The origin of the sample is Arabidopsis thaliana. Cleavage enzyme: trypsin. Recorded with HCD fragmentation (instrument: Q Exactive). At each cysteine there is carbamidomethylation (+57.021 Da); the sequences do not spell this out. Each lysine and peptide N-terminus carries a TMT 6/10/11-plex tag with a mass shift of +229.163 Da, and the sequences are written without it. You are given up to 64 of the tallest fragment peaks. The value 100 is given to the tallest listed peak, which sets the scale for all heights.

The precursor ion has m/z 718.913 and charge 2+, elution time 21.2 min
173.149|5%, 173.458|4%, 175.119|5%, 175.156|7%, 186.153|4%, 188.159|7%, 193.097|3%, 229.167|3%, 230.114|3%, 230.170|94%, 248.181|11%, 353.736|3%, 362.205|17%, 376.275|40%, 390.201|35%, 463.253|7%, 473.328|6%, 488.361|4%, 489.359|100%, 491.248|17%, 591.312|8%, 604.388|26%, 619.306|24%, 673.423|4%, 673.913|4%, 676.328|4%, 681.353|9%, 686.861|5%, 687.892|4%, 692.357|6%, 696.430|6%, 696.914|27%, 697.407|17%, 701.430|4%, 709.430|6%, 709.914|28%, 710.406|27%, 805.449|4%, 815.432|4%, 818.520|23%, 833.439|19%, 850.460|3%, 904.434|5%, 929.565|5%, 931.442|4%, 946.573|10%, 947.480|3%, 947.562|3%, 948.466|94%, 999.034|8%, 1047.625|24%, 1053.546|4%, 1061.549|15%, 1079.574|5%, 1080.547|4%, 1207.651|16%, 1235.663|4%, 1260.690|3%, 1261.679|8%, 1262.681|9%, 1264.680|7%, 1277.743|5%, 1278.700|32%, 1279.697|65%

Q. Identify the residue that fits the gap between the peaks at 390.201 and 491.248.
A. Between the peaks lies a gap of 101.047, matching threonine (T), for which the residue mass is 101.048.

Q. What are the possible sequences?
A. CTQTLDLK, near certain, 99%

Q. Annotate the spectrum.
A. 376.275 (y1) | 489.359 (y2) | 604.388 (y3) | 818.520 (y5) | 946.573 (y6) | 1047.625 (y7) | 390.201 (b1) | 491.248 (b2) | 619.306 (b3) | 833.439 (b5) | 948.466 (b6) | 1061.549 (b7) | 815.432 (b5-H2O) | 931.442 (b6-NH3) | 362.205 (a1) | 463.253 (a2) | 591.312 (a3) | 805.449 (a5) | 230.114 (int TQ) | 230.170 (tag ion)

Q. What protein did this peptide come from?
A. Varicose-related protein (VCR, Q9LTT9), residues 436 to 443 (not unique: other genes encoding it, 7).

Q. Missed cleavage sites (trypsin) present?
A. Zero missed sites.

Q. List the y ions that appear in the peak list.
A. y1, y2, y3, y5, y6 and y7.

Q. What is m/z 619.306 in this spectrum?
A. The peak at m/z 619.306 belongs to b3, i.e. the first 3 residues (CTQ), charge 1+.